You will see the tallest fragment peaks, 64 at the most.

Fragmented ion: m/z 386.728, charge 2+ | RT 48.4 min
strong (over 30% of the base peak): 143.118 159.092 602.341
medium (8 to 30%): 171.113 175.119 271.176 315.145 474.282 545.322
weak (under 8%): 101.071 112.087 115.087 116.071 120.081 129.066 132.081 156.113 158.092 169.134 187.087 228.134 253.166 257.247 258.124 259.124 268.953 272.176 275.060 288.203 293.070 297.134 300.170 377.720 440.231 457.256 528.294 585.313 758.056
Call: GLGAWIR (0.99)
Formula: C36H57N11O8; Cleavages seen: 5 of 6; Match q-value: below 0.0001; Precursor neutral mass: 771.441 Da
Matched peaks: 143.118 (a2), 602.341 (y5), 159.092 (imm W), 175.119 (y1), 474.282 (y3), 315.145 (int(GAW)), 171.113 (b2), 271.176 (y2-NH3), 545.322 (y4), 457.256 (y3-NH3), 288.203 (y2), 272.176 (int(WI-CO)), 228.134 (b3), 158.092 (y1-NH3), 101.071 (int(GA-CO)), 258.124 (int(AW)), 585.313 (y5-NH3), 112.087 (imm R-NH3), 300.170 (int(WI)), 528.294 (y4-NH3), 129.066 (int(GA)), 377.720 (precursor-H2O++)

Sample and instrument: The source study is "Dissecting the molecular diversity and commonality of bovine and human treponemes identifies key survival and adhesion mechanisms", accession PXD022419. The sample: material: cell pellet. Proteolysis: trypsin. Spectrometer: Q Exactive.